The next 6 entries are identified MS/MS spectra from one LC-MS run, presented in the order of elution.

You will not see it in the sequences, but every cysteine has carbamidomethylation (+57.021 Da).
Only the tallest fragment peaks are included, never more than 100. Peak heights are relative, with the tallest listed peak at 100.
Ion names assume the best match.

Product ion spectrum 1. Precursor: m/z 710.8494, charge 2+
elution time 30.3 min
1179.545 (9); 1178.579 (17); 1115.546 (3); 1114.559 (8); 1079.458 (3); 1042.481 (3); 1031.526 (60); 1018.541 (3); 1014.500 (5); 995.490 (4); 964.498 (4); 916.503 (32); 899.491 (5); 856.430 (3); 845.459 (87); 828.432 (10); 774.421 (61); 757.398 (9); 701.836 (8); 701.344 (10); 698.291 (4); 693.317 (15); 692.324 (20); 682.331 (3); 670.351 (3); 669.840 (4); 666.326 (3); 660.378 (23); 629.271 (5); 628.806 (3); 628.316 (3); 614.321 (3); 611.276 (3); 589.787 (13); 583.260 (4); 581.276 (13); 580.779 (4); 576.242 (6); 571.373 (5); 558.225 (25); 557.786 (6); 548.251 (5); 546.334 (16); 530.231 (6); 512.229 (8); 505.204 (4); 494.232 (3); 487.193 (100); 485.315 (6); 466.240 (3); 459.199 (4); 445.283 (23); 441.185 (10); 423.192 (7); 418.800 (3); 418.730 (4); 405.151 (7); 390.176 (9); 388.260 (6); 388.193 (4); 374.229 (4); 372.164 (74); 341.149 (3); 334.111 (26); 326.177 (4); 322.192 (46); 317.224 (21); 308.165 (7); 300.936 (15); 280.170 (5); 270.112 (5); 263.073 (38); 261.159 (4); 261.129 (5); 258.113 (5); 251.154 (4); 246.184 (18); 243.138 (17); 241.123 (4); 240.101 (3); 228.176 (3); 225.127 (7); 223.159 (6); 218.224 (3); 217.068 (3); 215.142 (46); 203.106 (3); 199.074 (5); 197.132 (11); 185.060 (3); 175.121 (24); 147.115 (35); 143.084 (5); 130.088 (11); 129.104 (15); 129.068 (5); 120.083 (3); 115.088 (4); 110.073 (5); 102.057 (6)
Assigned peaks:
147.115  y1 +K
246.184  y2 +V
317.224  y3 +A
388.260  y4 +A
445.283  y5 +G
546.334  y6 +T
660.378  y7 +N
774.421  y8 +N
845.459  y9 +A
916.503  y10 +A
1031.526  y11 +D
589.787  y12^2 +M(ox)
243.138  b2 +EI
390.176  b3 +M(ox)
505.204  b4 +D
576.242  b5 +A
129.104  y1-18
130.088  y1-17
228.176  y2-18
757.398  y8-17
828.432  y9-17
1014.500  y11-17
1114.559  y12-64
557.786  y12-64^2
580.779  y12-18^2
581.276  y12-17^2
225.127  b2-18
326.177  b3-64
372.164  b3-18
487.193  b4-18
558.225  b5-18
629.271  b6-18
102.057  a1
215.142  a2
115.088  AA-28 internal
129.068  GA internal
143.084  AA internal
258.113  DAA internal
261.129  IM(ox) internal
263.073  M(ox)D internal
334.111  M(ox)DA internal
405.151  M(ox)DAA internal
Best candidate: EIM(ox)DAANNTGAAVK
P(correct): 0.99

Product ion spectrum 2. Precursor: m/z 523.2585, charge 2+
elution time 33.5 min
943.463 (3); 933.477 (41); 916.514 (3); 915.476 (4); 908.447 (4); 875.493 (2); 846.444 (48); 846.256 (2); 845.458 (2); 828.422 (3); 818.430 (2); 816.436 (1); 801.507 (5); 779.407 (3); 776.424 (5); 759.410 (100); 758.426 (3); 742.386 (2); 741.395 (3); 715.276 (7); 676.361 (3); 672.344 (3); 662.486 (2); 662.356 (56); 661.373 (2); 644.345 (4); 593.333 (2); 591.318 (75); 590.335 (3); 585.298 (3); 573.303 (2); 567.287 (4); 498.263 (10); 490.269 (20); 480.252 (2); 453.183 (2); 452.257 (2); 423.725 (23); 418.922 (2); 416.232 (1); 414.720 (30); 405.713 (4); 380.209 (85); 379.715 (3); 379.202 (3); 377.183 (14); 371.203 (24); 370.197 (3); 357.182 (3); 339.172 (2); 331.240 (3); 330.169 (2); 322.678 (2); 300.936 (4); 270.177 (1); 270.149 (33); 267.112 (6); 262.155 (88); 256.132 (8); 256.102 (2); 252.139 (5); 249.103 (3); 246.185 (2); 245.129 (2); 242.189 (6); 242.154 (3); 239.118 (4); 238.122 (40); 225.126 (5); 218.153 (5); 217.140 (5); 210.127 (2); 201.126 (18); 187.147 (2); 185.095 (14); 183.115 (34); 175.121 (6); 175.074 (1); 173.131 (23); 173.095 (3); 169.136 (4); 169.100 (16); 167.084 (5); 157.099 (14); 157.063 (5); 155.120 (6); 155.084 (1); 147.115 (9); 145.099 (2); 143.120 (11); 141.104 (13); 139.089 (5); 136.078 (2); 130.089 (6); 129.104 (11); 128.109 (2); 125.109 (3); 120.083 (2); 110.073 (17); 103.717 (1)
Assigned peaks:
147.115  y1 +K
218.153  y2 +A
331.240  y3 +L
593.333  y5 +FD
779.407  y7 +AD
908.447  y8 +E
267.112  b2 +HE
453.183  b4 +AD
715.276  b6 +FD
129.104  y1-18
130.089  y1-17
201.126  y2-17
249.103  b2-18
239.118  a2
110.073  Imm-H
120.083  Imm-F
Best candidate: HEADFDLAK
P(correct): 0.90
Likely interfering peptide: LSSPATLNSR, charge 2, m/z 523.30; its peaks: y1 175.121, y2 262.155, y5 590.335, y6 661.373, y7 758.426, y8 845.458

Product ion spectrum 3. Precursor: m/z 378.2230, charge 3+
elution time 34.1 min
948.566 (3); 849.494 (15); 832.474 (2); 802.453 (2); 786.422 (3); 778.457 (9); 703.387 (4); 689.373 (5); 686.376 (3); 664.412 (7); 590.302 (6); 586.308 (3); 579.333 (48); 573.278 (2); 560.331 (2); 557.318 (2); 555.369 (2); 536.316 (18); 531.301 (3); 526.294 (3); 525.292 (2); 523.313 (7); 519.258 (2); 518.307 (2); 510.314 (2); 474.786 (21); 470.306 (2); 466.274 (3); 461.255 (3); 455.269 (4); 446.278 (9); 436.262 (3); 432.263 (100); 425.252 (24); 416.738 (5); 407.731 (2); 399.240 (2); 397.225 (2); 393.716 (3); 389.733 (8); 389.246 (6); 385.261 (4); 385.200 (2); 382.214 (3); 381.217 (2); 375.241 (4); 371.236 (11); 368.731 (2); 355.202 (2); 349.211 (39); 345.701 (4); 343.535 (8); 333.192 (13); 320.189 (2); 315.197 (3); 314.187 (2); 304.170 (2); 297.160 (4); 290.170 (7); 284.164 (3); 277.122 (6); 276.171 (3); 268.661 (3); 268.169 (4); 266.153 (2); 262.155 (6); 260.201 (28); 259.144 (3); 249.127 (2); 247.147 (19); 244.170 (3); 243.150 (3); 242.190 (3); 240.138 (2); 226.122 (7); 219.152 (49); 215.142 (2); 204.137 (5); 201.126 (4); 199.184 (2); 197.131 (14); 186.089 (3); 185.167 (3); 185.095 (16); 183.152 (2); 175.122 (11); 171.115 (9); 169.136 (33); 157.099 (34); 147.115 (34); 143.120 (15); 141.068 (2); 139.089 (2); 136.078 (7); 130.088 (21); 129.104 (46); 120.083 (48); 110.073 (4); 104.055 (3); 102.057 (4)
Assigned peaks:
147.115  y1 +K
260.201  y2 +I
389.246  y3 +E
536.316  y4 +F
268.661  y4^2
664.412  y5 +K
778.457  y6 +N
389.733  y6^2
849.494  y7 +A
425.252  y7^2
948.566  y8 +V
474.786  y8^2
523.313  y9^2 +P
349.211  y9^3
185.095  b2 +SP
284.164  b3 +V
355.202  b4 +A
129.104  y1-18
130.088  y1-17
242.190  y2-18
371.236  y3-18
518.307  y4-18
381.217  y6-17^2
832.474  y7-17
416.738  y7-17^2
466.274  y8-17^2
266.153  b3-18
579.333  b6-18
290.170  b6-18^2
157.099  a2
143.120  VA-28 internal
169.136  PV-28 internal
171.115  VA internal
186.089  AN internal
197.131  PV internal
243.150  NK internal
249.127  FE-28 internal
268.169  PVA internal
277.122  FE internal
314.187  ANK internal
382.214  PVAN internal
461.255  ANKF internal
510.314  PVANK internal
102.057  Imm-E
120.083  Imm-F
Best candidate: SPVANKFEIK
P(correct): 0.99

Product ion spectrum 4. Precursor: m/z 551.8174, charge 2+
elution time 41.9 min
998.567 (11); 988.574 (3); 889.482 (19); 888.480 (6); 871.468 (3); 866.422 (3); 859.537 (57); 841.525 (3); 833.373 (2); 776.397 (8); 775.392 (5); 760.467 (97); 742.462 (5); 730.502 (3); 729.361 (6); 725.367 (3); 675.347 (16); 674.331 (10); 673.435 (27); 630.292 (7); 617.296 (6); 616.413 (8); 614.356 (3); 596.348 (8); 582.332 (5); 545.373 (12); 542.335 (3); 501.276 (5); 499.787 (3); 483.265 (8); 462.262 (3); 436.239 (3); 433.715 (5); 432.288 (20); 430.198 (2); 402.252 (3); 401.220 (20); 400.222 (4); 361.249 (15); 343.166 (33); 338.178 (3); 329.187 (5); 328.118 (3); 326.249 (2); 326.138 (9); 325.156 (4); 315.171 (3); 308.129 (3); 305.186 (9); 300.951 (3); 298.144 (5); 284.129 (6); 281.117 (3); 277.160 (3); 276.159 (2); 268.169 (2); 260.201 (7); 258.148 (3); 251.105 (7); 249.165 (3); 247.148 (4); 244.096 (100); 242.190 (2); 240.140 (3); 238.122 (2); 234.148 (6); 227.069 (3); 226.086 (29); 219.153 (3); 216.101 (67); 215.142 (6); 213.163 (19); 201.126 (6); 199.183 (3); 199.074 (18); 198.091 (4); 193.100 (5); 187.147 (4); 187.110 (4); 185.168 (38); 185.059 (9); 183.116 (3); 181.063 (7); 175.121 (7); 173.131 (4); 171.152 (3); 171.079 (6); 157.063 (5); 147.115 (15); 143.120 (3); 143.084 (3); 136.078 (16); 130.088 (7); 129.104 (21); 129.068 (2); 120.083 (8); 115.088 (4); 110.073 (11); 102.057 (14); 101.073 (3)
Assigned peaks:
147.115  y1 +K
260.201  y2 +L
361.249  y3 +T
432.288  y4 +A
545.373  y5 +I
616.413  y6 +A
673.435  y7 +G
760.467  y8 +S
859.537  y9 +V
988.574  y10 +E
244.096  b2 +NE
343.166  b3 +V
430.198  b4 +S
129.104  y1-18
130.088  y1-17
242.190  y2-18
742.462  y8-18
841.525  y9-18
226.086  b2-18
227.069  b2-17
325.156  b3-18
326.138  b3-17
216.101  a2
315.171  a3
101.073  GA-28 internal
129.068  GA internal
187.110  VS internal
187.147  TL-28 internal
215.142  TL internal
329.187  SGAI internal
102.057  Imm-E
Best candidate: NEVSGAIATLK
P(correct): 0.99
Likely interfering peptide: VILTPDDSIK, charge 2, m/z 550.82; its peaks: b2 213.163, b3 326.249, y4 462.262, y7 775.392, y8 888.480

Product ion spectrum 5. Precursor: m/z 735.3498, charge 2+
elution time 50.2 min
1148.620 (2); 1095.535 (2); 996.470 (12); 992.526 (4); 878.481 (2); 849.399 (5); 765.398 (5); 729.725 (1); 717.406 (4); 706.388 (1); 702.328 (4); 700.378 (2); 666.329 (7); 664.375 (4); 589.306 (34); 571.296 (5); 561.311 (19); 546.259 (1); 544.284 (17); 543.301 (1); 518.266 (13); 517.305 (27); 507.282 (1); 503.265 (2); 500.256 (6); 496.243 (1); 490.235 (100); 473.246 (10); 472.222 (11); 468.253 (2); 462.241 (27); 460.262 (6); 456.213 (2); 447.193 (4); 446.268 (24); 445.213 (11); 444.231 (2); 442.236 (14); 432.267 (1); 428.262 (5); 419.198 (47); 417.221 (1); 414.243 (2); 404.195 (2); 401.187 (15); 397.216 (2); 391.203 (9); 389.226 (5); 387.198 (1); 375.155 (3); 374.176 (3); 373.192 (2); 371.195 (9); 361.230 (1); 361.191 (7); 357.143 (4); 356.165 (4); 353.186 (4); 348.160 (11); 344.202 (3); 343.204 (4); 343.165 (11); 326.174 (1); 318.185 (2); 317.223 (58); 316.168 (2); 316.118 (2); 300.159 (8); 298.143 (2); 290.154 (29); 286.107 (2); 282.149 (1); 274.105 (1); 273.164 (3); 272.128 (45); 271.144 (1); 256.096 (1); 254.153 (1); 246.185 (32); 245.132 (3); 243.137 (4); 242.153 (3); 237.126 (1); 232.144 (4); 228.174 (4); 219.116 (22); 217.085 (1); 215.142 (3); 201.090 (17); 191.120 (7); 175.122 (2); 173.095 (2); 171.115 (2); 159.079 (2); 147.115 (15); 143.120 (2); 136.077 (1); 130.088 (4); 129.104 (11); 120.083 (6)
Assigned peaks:
175.122  y1 +R
702.328  y5
849.399  y6 +F
996.470  y7 +F
1095.535  y8 +V
159.079  b2 +AS
274.105  b3 +D
375.155  b4 +T
256.096  b3-18
357.143  b4-18
456.213  b5-18
120.083  Imm-F
136.077  Imm-Y
Best candidate: ASDTVFFSNYYR
P(correct): 0.90

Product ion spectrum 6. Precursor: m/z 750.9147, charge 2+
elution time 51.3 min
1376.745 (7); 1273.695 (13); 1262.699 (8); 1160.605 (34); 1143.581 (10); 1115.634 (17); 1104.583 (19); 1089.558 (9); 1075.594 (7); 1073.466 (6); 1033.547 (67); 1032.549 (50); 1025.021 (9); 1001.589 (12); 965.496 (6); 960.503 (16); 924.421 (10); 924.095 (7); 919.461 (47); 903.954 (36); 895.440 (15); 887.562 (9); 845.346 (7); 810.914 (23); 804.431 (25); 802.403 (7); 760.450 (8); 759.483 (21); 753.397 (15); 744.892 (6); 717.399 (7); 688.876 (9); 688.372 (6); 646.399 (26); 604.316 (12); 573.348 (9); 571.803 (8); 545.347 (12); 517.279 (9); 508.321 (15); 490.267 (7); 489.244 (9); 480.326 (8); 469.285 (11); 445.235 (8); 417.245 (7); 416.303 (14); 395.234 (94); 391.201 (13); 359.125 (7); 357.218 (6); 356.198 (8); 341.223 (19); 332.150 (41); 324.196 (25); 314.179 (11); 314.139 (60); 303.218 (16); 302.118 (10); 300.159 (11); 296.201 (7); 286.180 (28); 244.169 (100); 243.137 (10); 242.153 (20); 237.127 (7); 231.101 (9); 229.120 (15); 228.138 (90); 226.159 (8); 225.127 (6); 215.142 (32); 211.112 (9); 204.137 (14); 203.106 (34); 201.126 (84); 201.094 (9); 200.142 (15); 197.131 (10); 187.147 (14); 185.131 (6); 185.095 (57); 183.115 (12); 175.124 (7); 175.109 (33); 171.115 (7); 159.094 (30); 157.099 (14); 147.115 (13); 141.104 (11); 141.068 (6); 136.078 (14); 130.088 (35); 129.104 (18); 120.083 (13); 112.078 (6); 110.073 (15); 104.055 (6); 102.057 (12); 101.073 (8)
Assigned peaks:
175.124  y1 +R
391.201  y3 +SE
490.267  y4 +V
604.316  y5 +N
717.399  y6 +L
804.431  y7 +S
919.461  y8 +D
1032.549  y9 +L
1160.605  y10 +Q
1273.695  y11 +I
228.138  b2 +IN
341.223  b3 +I
469.285  b4 +Q
1143.581  y10-17
571.803  y10-18^2
211.112  b2-17
324.196  b3-17
200.142  a2
356.198  NIQ internal
101.073  Imm-Q
102.057  Imm-E
Best candidate: INIQLDSLNVSER
P(correct): 0.99

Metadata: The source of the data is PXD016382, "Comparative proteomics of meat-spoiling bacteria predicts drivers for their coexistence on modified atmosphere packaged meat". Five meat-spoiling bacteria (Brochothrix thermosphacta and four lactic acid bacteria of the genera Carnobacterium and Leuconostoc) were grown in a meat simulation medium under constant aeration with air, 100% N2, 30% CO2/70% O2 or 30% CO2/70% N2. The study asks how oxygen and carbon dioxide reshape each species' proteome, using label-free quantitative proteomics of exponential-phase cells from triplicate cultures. Sample conditions: material: bacterial cells; medium: meat simulation medium; time: exponential growth phase. Digestion was done with trypsin. Mass spectrometer: Q Exactive HF-X. Fragmentation method: HCD.